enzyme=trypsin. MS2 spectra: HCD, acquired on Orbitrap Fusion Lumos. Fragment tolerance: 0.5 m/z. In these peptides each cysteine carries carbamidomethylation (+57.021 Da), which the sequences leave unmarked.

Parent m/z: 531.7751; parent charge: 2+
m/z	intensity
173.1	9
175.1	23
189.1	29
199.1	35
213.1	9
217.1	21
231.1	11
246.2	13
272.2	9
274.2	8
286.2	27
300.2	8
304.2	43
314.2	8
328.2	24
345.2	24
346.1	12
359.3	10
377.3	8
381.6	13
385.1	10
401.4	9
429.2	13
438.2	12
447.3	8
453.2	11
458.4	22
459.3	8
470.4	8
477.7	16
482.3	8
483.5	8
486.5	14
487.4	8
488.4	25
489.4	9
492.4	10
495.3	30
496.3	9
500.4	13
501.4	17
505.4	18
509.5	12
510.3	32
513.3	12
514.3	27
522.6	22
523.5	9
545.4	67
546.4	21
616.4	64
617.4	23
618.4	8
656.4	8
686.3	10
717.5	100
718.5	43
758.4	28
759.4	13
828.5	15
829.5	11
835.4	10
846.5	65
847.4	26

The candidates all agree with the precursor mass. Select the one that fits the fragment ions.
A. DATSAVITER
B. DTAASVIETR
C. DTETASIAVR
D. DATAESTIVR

C

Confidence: confident
Annotated peaks: 717.5 (y7), 545.4 (y5), 846.5 (y8), 616.4 (y6), 718.5 (y7 13C), 199.1 (b2-H2O), 189.1 (a2), 847.4 (y8 13C), 345.2 (y3), 328.2 (b3-H2O), 617.4 (y6 13C), 175.1 (y1), 458.4 (y4), 217.1 (b2), 546.4 (y5 13C), 828.5 (y8-H2O), 429.2 (b4-H2O), 346.1 (b3), 359.3 (y7 2+), 459.3 (y4 13C), 274.2 (y2), 447.3 (b4)